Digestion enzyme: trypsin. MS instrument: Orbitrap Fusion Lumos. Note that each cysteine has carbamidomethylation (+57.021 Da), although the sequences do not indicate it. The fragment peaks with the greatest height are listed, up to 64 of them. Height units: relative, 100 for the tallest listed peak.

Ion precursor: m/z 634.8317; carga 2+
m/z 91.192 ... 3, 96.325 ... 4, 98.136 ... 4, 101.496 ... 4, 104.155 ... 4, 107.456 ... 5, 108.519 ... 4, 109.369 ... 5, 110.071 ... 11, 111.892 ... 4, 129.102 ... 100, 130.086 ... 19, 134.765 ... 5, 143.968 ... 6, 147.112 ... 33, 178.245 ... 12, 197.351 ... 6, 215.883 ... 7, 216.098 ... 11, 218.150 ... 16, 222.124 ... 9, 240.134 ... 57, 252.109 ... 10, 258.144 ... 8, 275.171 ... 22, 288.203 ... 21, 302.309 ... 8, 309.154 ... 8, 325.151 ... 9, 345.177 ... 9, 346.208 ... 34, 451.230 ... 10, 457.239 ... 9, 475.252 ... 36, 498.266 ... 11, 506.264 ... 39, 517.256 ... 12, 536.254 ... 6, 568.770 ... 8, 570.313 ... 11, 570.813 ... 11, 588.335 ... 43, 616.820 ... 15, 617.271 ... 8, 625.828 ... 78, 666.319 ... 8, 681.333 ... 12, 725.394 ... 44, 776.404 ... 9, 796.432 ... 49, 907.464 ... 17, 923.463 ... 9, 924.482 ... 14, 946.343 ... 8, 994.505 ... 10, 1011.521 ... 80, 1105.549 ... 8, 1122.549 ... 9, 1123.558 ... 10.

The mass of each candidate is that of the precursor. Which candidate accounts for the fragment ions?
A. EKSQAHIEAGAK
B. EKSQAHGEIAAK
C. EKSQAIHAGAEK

A, that is, EKSQAHIEAGAK.

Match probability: 0.99
Peak identities:
* 147.112 = y(1)
* 218.150 = y(2)
* 275.171 = y(3)
* 346.208 = y(4)
* 475.252 = y(5)
* 588.335 = y(6)
* 725.394 = y(7)
* 796.432 = y(8)
* 924.482 = y(9)
* 1011.521 = y(10)
* 506.264 = y(10) 2+
* 570.313 = y(11) 2+
* 258.144 = b(2)
* 345.177 = b(3)
* 681.333 = b(6)
* 923.463 = b(8)
* 1122.549 = b(11)
* 129.102 = y(1)-H2O
* 130.086 = y(1)-NH3
* 457.239 = y(5)-H2O
* 907.464 = y(9)-NH3
* 240.134 = b(2)-H2O
* 776.404 = b(7)-H2O
* 517.256 = b(10)-H2O 2+
* 625.828 = precursor-H2O 2+
* 216.098 = internal SQ
* 451.230 = internal AHIE
* 110.071 = imm. H
* 570.813 = y(11) 2+ M+1
* 1123.558 = b(11) M+1